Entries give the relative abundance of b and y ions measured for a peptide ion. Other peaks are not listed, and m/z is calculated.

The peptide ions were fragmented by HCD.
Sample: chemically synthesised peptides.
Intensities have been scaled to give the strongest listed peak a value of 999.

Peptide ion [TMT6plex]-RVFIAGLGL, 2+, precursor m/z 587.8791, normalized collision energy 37
132.1019	270	y1
189.1234	589	y2
302.2074	60	y3
373.2498	130	b4++
386.2713	110	b1
408.7683	250	b5++
430.2660	30	y5
437.2790	999	b6++
485.3397	30	b2
493.8211	480	b7++
522.3318	460	b8++
632.4081	90	b3
745.4922	100	b4
816.5293	130	b5
873.5508	599	b6
986.6348	90	b7
1043.6564	80	b8

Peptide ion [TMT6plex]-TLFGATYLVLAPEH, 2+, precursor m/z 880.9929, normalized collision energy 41
156.0768	999	y1
285.1194	110	y2
331.2179	160	b1
382.1721	280	y3
444.3019	180	b2
453.2092	70	y4
591.3704	150	b3
648.3918	160	b4
719.4290	230	b5
820.4766	410	b6
983.5400	310	b7
1096.6240	230	b8
1195.6924	80	b9
1308.7765	10	b10

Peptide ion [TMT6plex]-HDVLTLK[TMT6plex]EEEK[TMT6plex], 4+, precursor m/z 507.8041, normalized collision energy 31
184.1182	40	b1++
241.6317	210	b2++
253.1628	30	y2++
291.1659	330	b3++
347.7079	100	b4++
367.2291	70	b1
376.2757	230	y1
398.2318	50	b5++
422.6042	60	b7+++
454.7738	30	b6++
482.2561	500	b2
505.3183	280	y2
508.6326	90	b9+++
560.8344	609	y5++
581.3245	669	b3
617.3764	420	y6++
633.4027	80	b7++
634.3609	150	y3
667.9002	999	y7++
694.4086	170	b4
724.4423	330	y8++
762.4453	50	b9++
763.4035	190	y4
795.4562	70	b5
831.4899	70	y10++

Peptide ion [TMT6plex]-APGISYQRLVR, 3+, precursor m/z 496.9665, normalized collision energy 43
175.1190	809	y1
272.1899	10	y4++
274.1874	90	y2
301.2073	649	b1
336.2192	30	y5++
387.2714	170	y3
398.2601	60	b2
417.7509	40	y6++
455.2816	999	b3
461.2669	50	y7++
517.8089	20	y8++
546.3196	50	y9++
551.8140	150	b8++
568.3656	250	b4
594.8460	519	y10++
608.3560	30	b9++
655.3976	200	b5
657.8902	50	b10++
818.4610	80	b6
921.5265	20	y7
1091.6320	10	y9

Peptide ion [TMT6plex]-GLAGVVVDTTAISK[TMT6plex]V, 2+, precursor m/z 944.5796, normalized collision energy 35
287.1917	430	b1
400.2757	759	b2
471.3128	559	b3
475.3441	320	y2
528.3343	779	b4
562.3762	789	y3
627.4027	999	b5
675.4603	270	y4
726.4711	689	b6
746.4974	190	y5
825.5396	290	b7
847.5450	130	y6
886.0401	120	b14++
940.5665	480	b8
948.5927	370	y7
1041.6141	80	b9
1063.6196	260	y8
1142.6619	80	b10
1162.6881	220	y9
1213.6990	110	b11
1261.7565	200	y10
1326.7831	100	b12
1360.8250	30	y11
1413.8151	30	b13
1417.8463	70	y12
1488.8834	60	y13

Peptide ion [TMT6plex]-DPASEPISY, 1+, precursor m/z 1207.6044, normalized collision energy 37
182.0812	20	y1
269.1132	50	y2
345.1971	999	b1
442.2499	160	b2
479.2500	50	y4
513.2870	290	b3
600.3190	340	b4
729.3616	280	b5
826.4144	110	b6
939.4985	30	b7
1026.5305	10	b8

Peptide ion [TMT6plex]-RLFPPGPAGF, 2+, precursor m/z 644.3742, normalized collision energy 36
166.0863	160	y1
223.1077	100	y2
294.1448	40	y3
386.2713	240	b1
391.1976	250	y4
420.7683	320	b5++
448.2191	100	y5
449.2790	579	b6++
497.8054	509	b7++
499.3554	160	b2
533.3240	629	b8++
545.2719	390	y6
561.8347	340	b9++
642.3246	999	y7
646.4238	619	b3
743.4766	110	b4
789.3930	30	y8
840.5293	60	b5
897.5508	959	b6
994.6036	20	b7
1065.6406	60	b8
1122.6621	60	b9

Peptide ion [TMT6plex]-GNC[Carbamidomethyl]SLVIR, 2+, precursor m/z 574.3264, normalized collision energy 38
175.1190	999	y1
287.1917	70	b1
288.2030	110	y2
387.2714	60	y3
401.2346	80	b2
500.3555	60	y4
561.2653	120	b3
587.3875	80	y5
648.2973	450	b4
747.4182	70	y6
761.3813	829	b5
860.4498	589	b6
861.4611	70	y7
973.5338	160	b7

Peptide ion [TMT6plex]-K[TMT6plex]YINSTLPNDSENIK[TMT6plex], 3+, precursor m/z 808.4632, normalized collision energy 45
294.2177	290	b1++
375.7494	509	b2++
376.2757	999	y1
432.2914	420	b3++
489.3128	889	b4++
532.8289	609	b5++
583.3527	230	b6++
587.4281	579	b1
603.4027	350	y3
639.8947	20	b7++
732.4453	130	y4
750.4915	320	b2
819.4774	270	y5
863.5755	160	b3
934.5043	100	y6
977.6184	290	b4
1048.5472	90	y7
1064.6505	140	b5
1145.6000	120	y8
1165.6981	80	b6
1278.7822	10	b7

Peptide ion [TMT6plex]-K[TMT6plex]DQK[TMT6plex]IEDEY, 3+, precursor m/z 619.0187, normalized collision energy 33
182.0812	78	y1
294.2177	78	b1++
351.7312	999	b2++
415.7604	59	b3++
594.3894	59	b4++
650.9315	39	b5++
702.4550	39	b2
715.4527	39	b6++
772.9662	98	b7++
837.4875	59	b8++
1025.5353	20	y6
1153.5939	118	y7
1268.6207	20	y8

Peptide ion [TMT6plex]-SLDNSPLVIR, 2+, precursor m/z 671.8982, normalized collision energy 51
175.1190	799	y1
288.2030	120	y2
317.2022	410	b1
387.2714	50	y3
430.2863	240	b2
500.3555	30	y4
545.3132	999	b3
597.4083	80	y5
659.3562	659	b4
746.3882	400	b5
798.4832	100	y7
843.4410	40	b6

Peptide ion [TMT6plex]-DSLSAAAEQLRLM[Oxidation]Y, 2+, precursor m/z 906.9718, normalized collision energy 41
182.0812	60	y1
345.1971	999	b1
432.2292	709	b2
545.3132	330	b3
632.3453	400	b4
686.3751	280	b11++
703.3824	470	b5
742.9172	40	b12++
774.4195	519	b6
845.4566	340	b7
974.4992	280	b8
1102.5577	150	b9
1215.6418	60	b10

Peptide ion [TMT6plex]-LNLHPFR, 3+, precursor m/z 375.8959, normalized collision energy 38
175.1190	390	y1
210.1237	50	y3++
278.6532	20	y4++
322.1874	160	y2
343.2543	310	b1
419.2401	619	y3
457.2972	999	b2
556.2991	40	y4
570.3813	140	b3

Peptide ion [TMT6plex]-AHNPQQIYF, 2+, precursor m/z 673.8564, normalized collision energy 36
166.0863	30	y1
301.2073	90	b1
325.1846	140	b4++
329.1496	90	y2
389.2139	759	b5++
438.2662	330	b2
453.2432	779	b6++
509.7852	60	b7++
552.3091	999	b3
649.3619	30	b4
777.4205	290	b5
905.4791	160	b6
1018.5632	30	b7